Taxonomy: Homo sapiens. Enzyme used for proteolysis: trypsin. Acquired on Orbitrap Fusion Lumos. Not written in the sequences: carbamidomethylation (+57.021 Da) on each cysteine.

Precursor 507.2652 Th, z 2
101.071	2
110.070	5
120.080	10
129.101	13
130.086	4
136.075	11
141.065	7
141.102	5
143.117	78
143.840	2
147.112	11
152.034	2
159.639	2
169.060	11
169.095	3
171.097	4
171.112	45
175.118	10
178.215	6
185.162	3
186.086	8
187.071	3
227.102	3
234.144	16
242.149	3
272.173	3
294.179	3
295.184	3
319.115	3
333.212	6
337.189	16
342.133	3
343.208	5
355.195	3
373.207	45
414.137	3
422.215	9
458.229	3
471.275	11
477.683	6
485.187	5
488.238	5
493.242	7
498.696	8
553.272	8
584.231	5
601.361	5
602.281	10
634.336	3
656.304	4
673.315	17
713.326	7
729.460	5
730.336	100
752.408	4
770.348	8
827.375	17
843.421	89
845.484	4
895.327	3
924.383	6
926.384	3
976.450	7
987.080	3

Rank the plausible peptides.
AVLGANDPEK
Est. probability: 0.99

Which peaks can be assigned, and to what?
y1-H2O 129.101 | y1-NH3 130.086 | a2 143.117 | y1 147.112 | b2 171.112 | internal AN 186.086 | internal PE 227.102 | internal LGA 242.149 | y3-H2O 355.195 | y3 373.207 | y8^2+ 422.215 | y4 488.238 | y5 602.281 | y6 673.315 | y7 730.336 | y8 843.421

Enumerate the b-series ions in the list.
b2.

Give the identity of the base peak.
The identity of the m/z 730.336 peak is y7: the last 7 residues (GANDPEK), charge 1+.